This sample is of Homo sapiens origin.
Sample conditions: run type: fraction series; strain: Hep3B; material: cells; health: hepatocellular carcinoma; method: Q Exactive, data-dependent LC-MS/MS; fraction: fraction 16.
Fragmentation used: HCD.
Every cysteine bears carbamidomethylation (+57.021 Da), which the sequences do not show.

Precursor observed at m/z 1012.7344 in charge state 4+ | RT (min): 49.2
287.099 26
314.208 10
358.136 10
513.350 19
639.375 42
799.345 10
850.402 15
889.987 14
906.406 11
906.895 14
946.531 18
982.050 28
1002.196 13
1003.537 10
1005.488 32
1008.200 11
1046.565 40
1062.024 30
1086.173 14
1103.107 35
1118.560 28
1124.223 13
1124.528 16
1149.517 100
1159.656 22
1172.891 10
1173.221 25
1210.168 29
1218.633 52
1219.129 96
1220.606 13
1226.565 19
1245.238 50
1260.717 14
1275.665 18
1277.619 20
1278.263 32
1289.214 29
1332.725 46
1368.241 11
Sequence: TLVGCFLCTDRDCNVILGSAQEFLKPSDSFSAGEPR picked at isotope +1
Confidence in the match: 90%
Molecular formula: C173H272N48O58S3; Calculated mass: 4045.8972 Da; Protein's organism: Homo sapiens; Order not fixed by the main ion series: T1-L2, G4-C5, F6-L7, C8-V15, G18-L24, P26-D28, S29-R36
Fragment annotation: y8 at 850.40, y11 at 1149.52, y12 at 1277.62, y19²⁺ at 1005.49, y20²⁺ at 1062.02, y21²⁺ at 1118.56, y29³⁺ at 1086.17, y31³⁺ at 1172.89, y33³⁺ at 1245.24, y34³⁺ at 1278.26, b3 at 314.21, b15²⁺ at 906.41, y31³⁺ 13C at 1173.22